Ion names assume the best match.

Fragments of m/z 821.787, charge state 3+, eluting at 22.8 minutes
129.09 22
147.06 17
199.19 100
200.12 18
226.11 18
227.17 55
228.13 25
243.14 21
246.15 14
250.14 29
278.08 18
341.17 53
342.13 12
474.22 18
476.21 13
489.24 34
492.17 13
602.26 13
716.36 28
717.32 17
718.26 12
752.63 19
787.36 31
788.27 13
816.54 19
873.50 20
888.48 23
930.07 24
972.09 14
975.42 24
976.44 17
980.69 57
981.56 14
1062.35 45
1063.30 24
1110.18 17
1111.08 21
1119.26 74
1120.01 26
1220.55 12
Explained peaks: 147.06 = y(1) +K, 246.15 = y(2) +V, 489.24 = y(5) +GSV, 602.26 = y(6) +I, 716.36 = y(7) +N, 787.36 = y(8) +A, 888.48 = y(9) +T, 975.42 = y(10) +S, 1220.55 = y(13) +GTS, 752.63 = y(16)^2 +PSV, 816.54 = y(17)^2 +K, 873.50 = y(18)^2 +N, 930.07 = y(19)^2 +L, 980.69 = y(20)^2 +T, 1119.26 = y(22)^2 +NY, 227.17 = b(2) +LI, 341.17 = b(3) +N, 129.09 = y(1)-H2O, 199.19 = a(2), 476.21 = a(4), 1062.35 = y(21)^2 or y(11), 717.32 = y(7) isotope, 976.44 = y(10) isotope
ID: LINYTLNKPSVGTSSTANIGSVVK
Probability correct: 99%
Matched intensity: 70%; Backbone bonds with an ion: 16 of 23; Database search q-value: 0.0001; Order not shown by the fragments: P9-V11, G12-S14, G20-V22

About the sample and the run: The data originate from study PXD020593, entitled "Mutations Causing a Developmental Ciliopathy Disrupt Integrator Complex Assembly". The study's record names Drosophila melanogaster and Homo sapiens. Sample details: strain: S2. Proteins were cut into peptides with trypsin. Note that the instrument was Orbitrap Fusion. Fragments were measured at unit resolution, so match them within 0.5 m/z.